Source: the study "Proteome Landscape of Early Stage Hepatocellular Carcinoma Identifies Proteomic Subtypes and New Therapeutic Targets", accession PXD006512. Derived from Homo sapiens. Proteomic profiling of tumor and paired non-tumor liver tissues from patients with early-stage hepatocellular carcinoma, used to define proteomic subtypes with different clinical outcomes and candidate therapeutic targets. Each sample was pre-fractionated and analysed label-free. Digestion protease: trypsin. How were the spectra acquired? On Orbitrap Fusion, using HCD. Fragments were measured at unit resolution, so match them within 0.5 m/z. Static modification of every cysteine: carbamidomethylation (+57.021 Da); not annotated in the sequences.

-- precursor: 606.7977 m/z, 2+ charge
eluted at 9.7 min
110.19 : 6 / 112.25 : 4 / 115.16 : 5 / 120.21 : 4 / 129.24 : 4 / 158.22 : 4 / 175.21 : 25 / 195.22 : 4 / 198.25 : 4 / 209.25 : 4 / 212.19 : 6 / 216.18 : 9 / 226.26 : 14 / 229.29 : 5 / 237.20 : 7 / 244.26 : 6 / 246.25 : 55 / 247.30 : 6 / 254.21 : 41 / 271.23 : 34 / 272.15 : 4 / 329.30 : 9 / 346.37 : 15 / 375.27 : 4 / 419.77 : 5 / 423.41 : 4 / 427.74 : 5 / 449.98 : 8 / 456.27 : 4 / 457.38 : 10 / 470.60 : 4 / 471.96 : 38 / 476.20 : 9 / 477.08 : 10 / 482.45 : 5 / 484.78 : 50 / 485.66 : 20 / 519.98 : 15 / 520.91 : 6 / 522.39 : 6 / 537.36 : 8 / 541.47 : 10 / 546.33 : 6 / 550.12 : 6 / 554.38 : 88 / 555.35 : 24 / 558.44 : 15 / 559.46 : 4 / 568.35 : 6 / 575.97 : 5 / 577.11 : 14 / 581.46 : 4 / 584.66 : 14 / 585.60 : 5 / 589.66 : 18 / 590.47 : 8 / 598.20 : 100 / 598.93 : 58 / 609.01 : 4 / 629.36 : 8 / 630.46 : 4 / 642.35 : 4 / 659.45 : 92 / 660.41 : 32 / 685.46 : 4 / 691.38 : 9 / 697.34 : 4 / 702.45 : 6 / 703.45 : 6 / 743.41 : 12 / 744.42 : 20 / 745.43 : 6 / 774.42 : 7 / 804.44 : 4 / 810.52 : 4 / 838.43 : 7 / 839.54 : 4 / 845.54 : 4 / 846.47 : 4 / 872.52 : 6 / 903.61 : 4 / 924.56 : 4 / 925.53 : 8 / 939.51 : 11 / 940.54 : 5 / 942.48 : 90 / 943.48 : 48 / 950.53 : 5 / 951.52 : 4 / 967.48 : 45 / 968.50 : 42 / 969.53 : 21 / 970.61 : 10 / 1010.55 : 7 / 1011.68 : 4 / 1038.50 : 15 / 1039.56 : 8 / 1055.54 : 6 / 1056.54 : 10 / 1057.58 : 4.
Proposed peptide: NRPADHFEAR (very strong)
Molecular formula: C51H77N19O16 | Monoisotopic mass: 1211.5796 Da | Precursor mass error: +1.1 ppm | Intensity explained: 60% | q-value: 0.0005 | Measured neutral mass: 1211.581 Da | Termini: one end was not made by the enzyme | Order taken from the database: N1-R2
Fragment annotation:
- immonium H, 110.19
- immonium F, 120.21
- y1-17, 158.22
- y1, 175.21
- y2-17, 229.29
- y2, 246.25
- b2-17, 254.21
- b2, 271.23
- b6^2+, 346.37
- y3, 375.27
- y8^2+, 471.96
- b9^2+, 519.98
- y4, 522.39
- b5-17, 537.36
- b5, 554.38
- b5 isotope, 555.35
- p-18^2+, 598.20
- y5-17, 642.35
- y5, 659.45
- y5 isotope, 660.41
- b6, 691.38
- y6, 774.42
- a7, 810.52
- b7, 838.43
- b7 isotope, 839.54
- y7, 845.54
- y8-18, 924.56
- y8-17, 925.53
- a8, 939.51
- y8, 942.48
- y8 isotope, 943.48
- b8-17, 950.53
- b8-17 isotope, 951.52
- b8, 967.48
- a9, 1010.55
- b9, 1038.50
- b9 isotope, 1039.56